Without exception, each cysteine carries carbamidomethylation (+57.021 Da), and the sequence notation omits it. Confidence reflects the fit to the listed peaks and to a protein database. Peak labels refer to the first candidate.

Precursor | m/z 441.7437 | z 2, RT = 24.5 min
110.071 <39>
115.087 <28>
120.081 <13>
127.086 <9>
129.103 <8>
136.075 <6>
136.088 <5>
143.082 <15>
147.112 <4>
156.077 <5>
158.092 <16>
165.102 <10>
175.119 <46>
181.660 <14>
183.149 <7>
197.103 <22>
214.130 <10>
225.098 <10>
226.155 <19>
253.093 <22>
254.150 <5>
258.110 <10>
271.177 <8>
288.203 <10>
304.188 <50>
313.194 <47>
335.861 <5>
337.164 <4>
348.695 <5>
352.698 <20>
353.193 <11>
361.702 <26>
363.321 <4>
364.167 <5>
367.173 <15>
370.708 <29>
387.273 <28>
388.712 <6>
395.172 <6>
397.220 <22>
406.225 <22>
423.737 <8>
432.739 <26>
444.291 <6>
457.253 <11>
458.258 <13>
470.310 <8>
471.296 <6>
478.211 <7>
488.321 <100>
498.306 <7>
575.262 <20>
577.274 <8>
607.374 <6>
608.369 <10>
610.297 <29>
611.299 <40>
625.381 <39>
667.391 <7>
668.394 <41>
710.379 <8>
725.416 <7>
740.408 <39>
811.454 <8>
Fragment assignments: 110.071 immonium H | 115.087 a2 | 143.082 b2 | 158.092 y1-17 | 175.119 y1 | 225.098 internal DH-28 | 253.093 internal DH | 258.110 b3 | 271.177 y2-17 | 288.203 y2 | 304.188 y5-18(2+) | 313.194 y5(2+) | 361.702 y6-18(2+) | 367.173 a4 | 370.708 y6(2+) | 387.273 y3 | 395.172 b4 | 397.220 y7-18(2+) | 406.225 y7(2+) | 432.739 prec-18(2+) | 470.310 y4-18 | 471.296 y4-17 | 478.211 b5-18 | 488.321 y4 | 577.274 b6-18 | 607.374 y5-18 | 625.381 y5 | 740.408 y6 | 811.454 y7
Top hit: AADHTVLR
Estimated probability: 0.99
Modified residues: none | Calculated monoisotopic mass: 881.4719 Da | Precursor error: +1.1 ppm | Bond coverage: 7 of 7 | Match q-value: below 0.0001 | Species: Mycobacterium tuberculosis | Order not shown by the fragments: none

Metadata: The sample analysed here came from Mycobacterium tuberculosis H37Rv. Protease used: trypsin. Instrument used: Orbitrap Eclipse.